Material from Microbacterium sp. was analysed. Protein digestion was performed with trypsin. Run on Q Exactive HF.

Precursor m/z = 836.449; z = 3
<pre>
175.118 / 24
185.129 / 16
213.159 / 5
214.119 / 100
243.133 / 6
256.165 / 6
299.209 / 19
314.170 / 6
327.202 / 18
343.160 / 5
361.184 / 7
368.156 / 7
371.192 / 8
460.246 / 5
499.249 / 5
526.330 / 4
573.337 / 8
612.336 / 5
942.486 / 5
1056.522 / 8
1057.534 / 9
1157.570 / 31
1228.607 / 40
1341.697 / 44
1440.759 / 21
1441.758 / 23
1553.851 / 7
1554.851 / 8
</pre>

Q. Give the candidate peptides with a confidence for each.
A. AAALEGAGAELLVLATNTMHLVADR
ID confidence: confident
Runners-up: nothing close

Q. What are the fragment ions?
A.
214.12	b3
1341.70	y12
1228.61	y11
1157.57	y10
175.12	y1
1441.76	y13 isotope
1440.76	y13
299.21	a4
327.20	b4
185.13	AL internal
1057.53	y9 isotope
371.19	ALEG internal
1056.52	y9
1554.85	y14 isotope
573.34	y5
1553.85	y14
361.18	y3
314.17	ALE internal
256.17	AAL internal
243.13	LE internal
460.25	y4
942.49	y8
213.16	LV internal